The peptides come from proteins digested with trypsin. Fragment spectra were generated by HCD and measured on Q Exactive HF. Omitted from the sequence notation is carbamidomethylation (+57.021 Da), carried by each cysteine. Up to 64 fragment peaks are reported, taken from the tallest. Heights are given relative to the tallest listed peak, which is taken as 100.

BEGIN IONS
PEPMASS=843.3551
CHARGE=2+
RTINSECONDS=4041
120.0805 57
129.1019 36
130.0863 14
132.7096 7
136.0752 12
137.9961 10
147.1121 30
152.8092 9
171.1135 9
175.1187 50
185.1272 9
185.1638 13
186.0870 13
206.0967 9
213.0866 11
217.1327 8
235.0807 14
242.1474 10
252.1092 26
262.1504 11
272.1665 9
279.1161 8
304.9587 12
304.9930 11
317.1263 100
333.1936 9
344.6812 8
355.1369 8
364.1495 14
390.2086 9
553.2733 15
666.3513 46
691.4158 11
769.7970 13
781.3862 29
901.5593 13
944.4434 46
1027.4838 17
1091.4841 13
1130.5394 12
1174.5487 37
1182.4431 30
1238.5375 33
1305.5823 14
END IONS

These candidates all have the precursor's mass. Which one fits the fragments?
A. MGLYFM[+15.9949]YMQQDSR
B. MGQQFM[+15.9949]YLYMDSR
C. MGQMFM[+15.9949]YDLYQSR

Best fit: C
Count the b and y ions that match: 2 for A, 3 for B and 10 for C.

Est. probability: 0.99
Fragment matches: imm F = 120.0805, imm Y = 136.0752, y1 = 175.1187, internal-GQ = 186.0870, y2 = 262.1504, internal-MF = 279.1161, b3 = 317.1263, y3 = 390.2086, y4 = 553.2733, y5 = 666.3513, y6 = 781.3862, y7 = 944.4434, y8-CH4SO = 1027.4838, y8 = 1091.4841, y9-CH4SO = 1174.5487, y9 = 1238.5375, y10-CH4SO = 1305.5823